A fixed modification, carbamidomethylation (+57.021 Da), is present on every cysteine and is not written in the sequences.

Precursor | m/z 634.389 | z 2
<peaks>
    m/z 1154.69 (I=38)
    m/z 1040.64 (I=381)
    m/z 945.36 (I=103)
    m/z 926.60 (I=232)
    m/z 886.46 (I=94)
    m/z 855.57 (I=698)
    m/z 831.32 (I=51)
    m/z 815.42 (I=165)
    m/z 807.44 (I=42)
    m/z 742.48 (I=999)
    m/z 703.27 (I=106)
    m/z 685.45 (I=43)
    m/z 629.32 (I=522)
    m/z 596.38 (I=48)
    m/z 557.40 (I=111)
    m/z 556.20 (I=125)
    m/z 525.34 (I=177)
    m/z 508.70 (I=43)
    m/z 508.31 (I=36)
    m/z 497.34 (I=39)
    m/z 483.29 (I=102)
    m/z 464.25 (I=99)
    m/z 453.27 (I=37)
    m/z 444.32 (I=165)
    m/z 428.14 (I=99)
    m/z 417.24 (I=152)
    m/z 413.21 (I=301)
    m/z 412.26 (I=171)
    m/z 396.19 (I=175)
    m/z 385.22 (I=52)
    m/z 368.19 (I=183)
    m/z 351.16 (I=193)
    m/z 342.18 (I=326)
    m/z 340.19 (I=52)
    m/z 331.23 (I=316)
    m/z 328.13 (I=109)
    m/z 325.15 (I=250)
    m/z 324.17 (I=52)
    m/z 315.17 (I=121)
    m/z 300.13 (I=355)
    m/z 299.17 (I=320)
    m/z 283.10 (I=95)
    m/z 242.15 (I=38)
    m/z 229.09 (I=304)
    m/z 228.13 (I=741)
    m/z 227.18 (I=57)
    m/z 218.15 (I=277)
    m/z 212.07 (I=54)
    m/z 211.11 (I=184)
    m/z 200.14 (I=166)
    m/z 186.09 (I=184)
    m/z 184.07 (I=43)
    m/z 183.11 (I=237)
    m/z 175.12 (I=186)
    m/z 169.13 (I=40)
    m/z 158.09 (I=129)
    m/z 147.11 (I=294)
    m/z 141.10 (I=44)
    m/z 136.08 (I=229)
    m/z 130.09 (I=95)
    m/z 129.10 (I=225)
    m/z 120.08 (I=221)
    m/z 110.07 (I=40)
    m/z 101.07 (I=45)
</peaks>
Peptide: INNALGQLLLAK
Chance of being right: 99%
PTMs: none
Monoisotopic mass: 1266.7660 Da
Cleavages seen: 11 of 11
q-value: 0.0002
Protein match: Tryptophan synthase (BJF96_g1272, A0A2J8E7Z8)
Species: Verticillium dahliae
Observed mass: 1266.763 Da
Order not fixed by the main ion series: none
Matched peaks: 742.48 -> y7; 228.13 -> b2; 855.57 -> y8; 1040.64 -> y10; 300.13 -> int. NNA; 342.18 -> b3; 299.17 -> int. NAL; 331.23 -> y3; 229.09 -> int. NN; 413.21 -> b4; 147.11 -> y1; 218.15 -> y2; 325.15 -> b3-NH3; 926.60 -> y9; 129.10 -> y1-H2O; 186.09 -> int. NA; 211.11 -> b2-NH3; 396.19 -> b4-NH3; 412.26 -> int. LGQL; 200.14 -> a2; 444.32 -> y4; 158.09 -> int. NA-CO; 557.40 -> y5; 130.09 -> y1-NH3; 227.18 -> int. LL; 385.22 -> a4; 324.17 -> b3-H2O; 101.07 -> imm. Q; 685.45 -> y6; 807.44 -> b8-NH3; 242.15 -> int. QL; 1154.69 -> y11

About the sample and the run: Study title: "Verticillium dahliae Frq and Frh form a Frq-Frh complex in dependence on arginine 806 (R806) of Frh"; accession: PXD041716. The material is from Verticillium dahliae JR2. Recorded for this sample: strain: JR2; material: mycelium; medium: simulated xylem medium; time: 2 days; extract: GFP pull-down eluate. Proteins were proteolysed with trypsin. Instrument used: Q Exactive HF. Fragments with a clear isotope pattern were recalculated as singly charged ions.